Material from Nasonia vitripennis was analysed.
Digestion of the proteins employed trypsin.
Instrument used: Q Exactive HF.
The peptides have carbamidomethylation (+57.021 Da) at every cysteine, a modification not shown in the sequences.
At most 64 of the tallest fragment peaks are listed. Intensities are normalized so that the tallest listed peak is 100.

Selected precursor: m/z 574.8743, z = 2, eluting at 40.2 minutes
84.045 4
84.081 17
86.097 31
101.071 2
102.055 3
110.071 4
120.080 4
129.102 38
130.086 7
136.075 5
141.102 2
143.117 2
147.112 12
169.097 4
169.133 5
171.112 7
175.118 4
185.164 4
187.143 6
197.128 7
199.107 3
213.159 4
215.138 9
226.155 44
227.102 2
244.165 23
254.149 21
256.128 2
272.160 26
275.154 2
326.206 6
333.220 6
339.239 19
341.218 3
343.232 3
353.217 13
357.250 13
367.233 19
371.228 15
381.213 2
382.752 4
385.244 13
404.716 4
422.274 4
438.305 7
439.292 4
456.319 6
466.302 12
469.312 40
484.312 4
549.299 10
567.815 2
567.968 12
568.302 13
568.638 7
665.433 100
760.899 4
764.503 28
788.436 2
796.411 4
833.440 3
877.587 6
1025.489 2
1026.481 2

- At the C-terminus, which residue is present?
  Lysine, K.

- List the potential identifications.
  {"LGTIVPVPKPK": "high"}

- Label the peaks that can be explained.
    147.112 y1
  244.165 y2
  469.312 y4
  665.433 y6
  333.220 y6(2+)
  764.503 y7
  382.752 y7(2+)
  877.587 y8
  439.292 y8(2+)
  171.112 b2
  272.160 b3
  385.244 b4
  484.312 b5
  129.102 y1-H2O
  130.086 y1-NH3
  226.155 y2-H2O
  254.149 b3-H2O
  367.233 b4-H2O
  466.302 b5-H2O
  143.117 a2
  357.250 a4
  456.319 a5
  169.133 VP-CO internal
  185.164 IV-CO internal
  187.143 TI-CO internal
  197.128 VP internal
  213.159 IV internal
  215.138 TI internal
  371.228 GTIV internal
  422.274 PVPK internal
  84.081 Imm-K-NH3
  86.097 Imm-L/I

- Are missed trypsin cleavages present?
  None were missed.

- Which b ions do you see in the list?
  b2, b3, b4 and b5.

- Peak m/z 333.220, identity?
  That peak, m/z 333.220, is y6(2+): the last 6 residues (PVPKPK), charge 2+.

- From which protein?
  Multifunctional fusion protein (A0A7M7LJ07), residues 22 to 32.